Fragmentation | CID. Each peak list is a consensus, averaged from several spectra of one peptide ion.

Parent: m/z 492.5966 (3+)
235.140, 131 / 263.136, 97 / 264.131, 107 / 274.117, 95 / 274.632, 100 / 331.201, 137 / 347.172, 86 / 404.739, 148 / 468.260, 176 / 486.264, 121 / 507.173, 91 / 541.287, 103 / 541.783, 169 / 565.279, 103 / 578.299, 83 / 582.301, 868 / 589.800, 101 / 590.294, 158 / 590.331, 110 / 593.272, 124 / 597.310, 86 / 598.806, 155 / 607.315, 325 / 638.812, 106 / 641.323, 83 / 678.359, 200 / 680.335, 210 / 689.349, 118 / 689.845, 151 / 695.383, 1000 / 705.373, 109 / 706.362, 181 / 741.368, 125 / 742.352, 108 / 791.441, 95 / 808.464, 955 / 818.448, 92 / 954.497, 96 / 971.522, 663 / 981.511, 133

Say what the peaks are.
y3 +VGR at 331.201, y4 +H at 468.260, y5 +N at 582.301, y6 +I at 695.383, y7 +L at 808.464, y7^2 at 404.739, y8 +Y at 971.522, y8^2 at 486.264, y10^2 +NQ at 607.315, b2 +VY at 263.136, y5-17 at 565.279, y6-17 at 678.359, y7-17 at 791.441, y8-17 at 954.497, y9-17^2 at 541.783, y10-17^2 at 598.806, y11-17^2 at 680.335, a2 at 235.140

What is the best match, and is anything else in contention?
VYNQYLINHVGR
Chance of being right: 0.99
Other possibilities: none found

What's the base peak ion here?
The peak at m/z 695.383 is y6: the last 6 residues (INHVGR), charge 1+.

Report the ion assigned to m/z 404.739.
m/z 404.739, ion y7^2, the last 7 residues (LINHVGR), charge 2+.